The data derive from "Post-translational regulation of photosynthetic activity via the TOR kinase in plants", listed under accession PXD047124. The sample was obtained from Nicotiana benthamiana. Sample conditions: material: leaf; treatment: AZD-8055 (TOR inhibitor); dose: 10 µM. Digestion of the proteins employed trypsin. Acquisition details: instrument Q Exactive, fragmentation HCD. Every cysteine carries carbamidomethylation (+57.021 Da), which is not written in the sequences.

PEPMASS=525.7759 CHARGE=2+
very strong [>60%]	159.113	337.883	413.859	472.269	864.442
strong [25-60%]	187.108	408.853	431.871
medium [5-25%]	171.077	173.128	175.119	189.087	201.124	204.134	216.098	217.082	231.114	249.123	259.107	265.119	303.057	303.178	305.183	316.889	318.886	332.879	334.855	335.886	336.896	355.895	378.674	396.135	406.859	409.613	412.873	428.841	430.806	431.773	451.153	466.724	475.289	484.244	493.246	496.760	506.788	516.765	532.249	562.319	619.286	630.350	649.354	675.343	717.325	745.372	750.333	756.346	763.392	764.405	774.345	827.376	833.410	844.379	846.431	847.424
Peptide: SVTNSSGGTLK
Estimated confidence: firm
Modified residues: none; Precursor mass error: +1.8 ppm; Matched intensity: 26%; Bonds covered: 5 of 10; Observed mass: 1049.537 Da; Order not shown by the fragments: S1-V2, G7-K11
Annotation: a2 at 159.11 | b2 at 187.11 | internal GGT at 216.10 | y5 at 475.29 | p-H2O²⁺ at 516.77 | y6 at 562.32 | y7 at 649.35 | y8-H2O at 745.37 | y8 at 763.39 | y9-H2O at 846.43 | y9-NH3 at 847.42 | y9 at 864.44